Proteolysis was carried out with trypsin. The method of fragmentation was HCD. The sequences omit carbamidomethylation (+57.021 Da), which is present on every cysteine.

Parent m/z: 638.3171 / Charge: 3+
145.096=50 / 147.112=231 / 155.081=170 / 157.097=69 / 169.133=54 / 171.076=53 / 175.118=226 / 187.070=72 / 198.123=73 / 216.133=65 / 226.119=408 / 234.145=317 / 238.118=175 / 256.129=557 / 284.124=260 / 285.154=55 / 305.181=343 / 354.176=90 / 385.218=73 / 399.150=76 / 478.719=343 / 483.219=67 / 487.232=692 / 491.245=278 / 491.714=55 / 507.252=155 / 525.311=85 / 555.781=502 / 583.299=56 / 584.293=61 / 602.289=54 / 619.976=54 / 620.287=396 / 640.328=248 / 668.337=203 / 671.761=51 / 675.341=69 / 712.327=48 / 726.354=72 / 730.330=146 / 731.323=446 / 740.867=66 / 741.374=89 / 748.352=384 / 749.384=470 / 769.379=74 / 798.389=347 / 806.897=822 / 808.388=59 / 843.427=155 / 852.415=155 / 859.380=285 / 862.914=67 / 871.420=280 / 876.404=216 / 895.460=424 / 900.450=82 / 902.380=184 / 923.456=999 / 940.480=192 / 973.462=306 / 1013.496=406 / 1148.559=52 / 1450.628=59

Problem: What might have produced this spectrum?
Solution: (+43.01)-KEDLRPSAPQQEGEASK (0.99)

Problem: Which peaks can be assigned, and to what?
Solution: 923.456 is b8-NH3, 806.897 is y15²⁺, 487.232 is y9²⁺, 256.129 is b4-H2O²⁺, 749.384 is y14²⁺, 731.323 is y7-NH3, 226.119 is PQ internal, 620.287 is y6, 748.352 is y7, 798.389 is y15-NH3²⁺, 305.181 is y3, 478.719 is y9-NH3²⁺, 234.145 is y2, 973.462 is y9, 859.380 is y8-NH3, 871.420 is y16²⁺, 491.245 is y5, 284.124 is b2-NH3, 147.112 is y1, 876.404 is y8, 668.337 is b5-NH3, 940.480 is b8, 852.415 is b7-NH3, 730.330 is y7-H2O, 354.176 is PQQ internal, 741.374 is y14-NH3²⁺+i, 399.150 is b3-NH3, 198.123 is PQ-CO internal, 385.218 is DLR internal, 187.070 is EG internal, 483.219 is PQQE internal, 740.867 is y14-NH3²⁺, 216.133 is y2-H2O, 583.299 is b10²⁺, 1148.559 is b10-NH3

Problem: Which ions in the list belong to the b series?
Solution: b8 and b10.